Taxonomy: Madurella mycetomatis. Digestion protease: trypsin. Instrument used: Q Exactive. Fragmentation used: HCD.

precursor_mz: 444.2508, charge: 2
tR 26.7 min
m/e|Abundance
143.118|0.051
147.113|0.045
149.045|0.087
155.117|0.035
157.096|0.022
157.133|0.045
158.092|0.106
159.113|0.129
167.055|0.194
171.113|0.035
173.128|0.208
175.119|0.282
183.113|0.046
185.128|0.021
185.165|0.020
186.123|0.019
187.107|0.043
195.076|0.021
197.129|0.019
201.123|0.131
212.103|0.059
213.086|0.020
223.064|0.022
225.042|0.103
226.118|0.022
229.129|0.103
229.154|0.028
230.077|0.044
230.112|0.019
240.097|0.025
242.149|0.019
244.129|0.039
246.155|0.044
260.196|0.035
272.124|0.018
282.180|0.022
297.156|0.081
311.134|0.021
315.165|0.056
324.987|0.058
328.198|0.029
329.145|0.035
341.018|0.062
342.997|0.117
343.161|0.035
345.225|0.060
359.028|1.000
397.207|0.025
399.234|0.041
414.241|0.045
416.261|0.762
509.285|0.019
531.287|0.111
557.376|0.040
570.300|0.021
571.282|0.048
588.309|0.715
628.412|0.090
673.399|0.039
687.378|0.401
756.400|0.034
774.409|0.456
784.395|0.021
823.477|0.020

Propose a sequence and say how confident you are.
{"LSVGDGIAR": "very strong"}

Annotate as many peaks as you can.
{"143.118": "GI-CO internal", "157.096": "VG internal", "157.133": "IA-CO internal", "158.092": "y1-NH3", "159.113": "SV-CO internal", "171.113": "GI internal", "173.128": "a2", "175.119": "y1", "183.113": "b2-H2O", "185.128": "IA internal", "187.107": "SV internal", "201.123": "b2", "226.118": "SVG-H2O internal", "229.129": "y2-NH3", "230.077": "GDG internal", "242.149": "GIA internal", "244.129": "SVG internal", "246.155": "y2", "272.124": "VGD internal", "282.180": "b3-H2O", "329.145": "VGDG internal", "343.161": "GDGI internal", "399.234": "y4-NH3", "416.261": "y4", "531.287": "y5", "570.300": "y6-H2O", "571.282": "y6-NH3", "588.309": "y6", "687.378": "y7", "756.400": "y8-H2O", "774.409": "y8"}

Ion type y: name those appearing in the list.
y1, y2, y4, y5, y6, y7 and y8.